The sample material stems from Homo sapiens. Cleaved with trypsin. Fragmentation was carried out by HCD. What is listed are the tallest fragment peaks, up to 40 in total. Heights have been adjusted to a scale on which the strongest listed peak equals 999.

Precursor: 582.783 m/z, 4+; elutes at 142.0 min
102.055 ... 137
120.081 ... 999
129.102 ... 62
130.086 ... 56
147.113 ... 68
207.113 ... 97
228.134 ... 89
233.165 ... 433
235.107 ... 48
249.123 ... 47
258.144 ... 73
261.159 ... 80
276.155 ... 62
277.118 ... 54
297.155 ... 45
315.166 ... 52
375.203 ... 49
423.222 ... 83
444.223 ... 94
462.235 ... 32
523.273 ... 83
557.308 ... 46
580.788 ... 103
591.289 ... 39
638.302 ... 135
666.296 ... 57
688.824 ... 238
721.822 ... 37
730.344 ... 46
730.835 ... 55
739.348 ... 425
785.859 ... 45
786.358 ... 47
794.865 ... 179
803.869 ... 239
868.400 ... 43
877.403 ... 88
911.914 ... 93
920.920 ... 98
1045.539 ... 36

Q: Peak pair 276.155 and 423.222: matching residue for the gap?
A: The step is 147.067; phenylalanine (F) has residue mass 147.068 and matches it.

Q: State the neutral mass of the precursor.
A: The m/z less the proton mass (1.00728), all multiplied by 4, is 2327.103 Da.

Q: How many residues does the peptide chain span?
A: A total of 20 residues.

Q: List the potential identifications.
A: FIGGLSFETTDDSLREHFEK, probability 99%

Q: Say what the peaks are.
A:
E immonium: 102.06
F immonium: 120.08
y1-H2O: 129.10
y1-NH3: 130.09
y1: 147.11
SF-CO internal: 207.11
IGG internal: 228.13
a2: 233.17
SF internal: 235.11
FE-CO internal: 249.12
y2-H2O: 258.14
b2: 261.16
y2: 276.16
FE internal: 277.12
GGLS internal: 315.17
b4: 375.20
y3: 423.22
y8^2+: 523.27
b6-H2O: 557.31
y9^2+: 580.79
y10^2+: 638.30
y11^2+: 688.82
y12-H2O^2+: 730.34
y12-NH3^2+: 730.84
y12^2+: 739.35
y13-H2O^2+: 794.87
y13^2+: 803.87
y14-H2O^2+: 868.40
y14^2+: 877.40
y15-H2O^2+: 911.91
y15^2+: 920.92
y8: 1045.54

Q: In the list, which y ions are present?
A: y1, y2, y3, y8, y9, y10, y11, y12, y13, y14 and y15.

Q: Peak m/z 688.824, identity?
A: m/z 688.824 = y11^2+; the last 11 residues (TDDSLREHFEK), charge 2+.

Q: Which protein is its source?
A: Heterogeneous nuclear ribonucleoprotein A3 (HNRNPA3, P51991), residues 38 to 57.